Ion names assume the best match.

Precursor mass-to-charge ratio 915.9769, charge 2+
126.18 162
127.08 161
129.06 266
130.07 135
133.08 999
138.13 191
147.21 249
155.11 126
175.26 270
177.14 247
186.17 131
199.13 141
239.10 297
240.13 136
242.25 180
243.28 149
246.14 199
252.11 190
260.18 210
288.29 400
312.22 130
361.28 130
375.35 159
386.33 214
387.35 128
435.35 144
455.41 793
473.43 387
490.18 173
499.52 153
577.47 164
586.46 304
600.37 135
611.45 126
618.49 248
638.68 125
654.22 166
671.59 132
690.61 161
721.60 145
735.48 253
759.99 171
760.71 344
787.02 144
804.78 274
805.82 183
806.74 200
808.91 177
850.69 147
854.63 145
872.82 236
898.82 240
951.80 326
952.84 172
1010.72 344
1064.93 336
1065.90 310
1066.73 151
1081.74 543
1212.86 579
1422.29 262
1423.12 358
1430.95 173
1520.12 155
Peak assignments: y1 = 175.26, y2 = 288.29, y5 = 618.49, y7 = 804.78, y8 = 951.80, y9 = 1064.93, y14++ = 808.91, y3-NH3 = 386.33, y7 isotope = 805.82, y8 isotope = 952.84
Candidates:
1. ASGPPPFLLFAN(+0.98)SQDIR | strong
PTMs: deamidation on N12; Elemental formula: C84H127N21O25; Theoretical neutral mass: 1829.9312 Da; Precursor neutral mass: 1829.939 Da; Order not shown by the fragments: A1-G3, P4-L8, A11-N12, S13-D15

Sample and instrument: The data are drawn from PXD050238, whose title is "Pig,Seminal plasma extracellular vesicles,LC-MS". The biological source of the sample is Sus scrofa domesticus. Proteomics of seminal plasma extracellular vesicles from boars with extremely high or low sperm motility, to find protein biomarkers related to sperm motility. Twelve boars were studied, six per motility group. Experimental condition: strain: Yorkshire; material: seminal plasma extracellular vesicles; extract: ultracentrifugation-isolated vesicles, urea lysis, FASP trypsin digest. Digestion of the proteins employed trypsin. Which instrument and fragmentation? Orbitrap Fusion and HCD. Fragment m/z values are accurate only to about 0.5.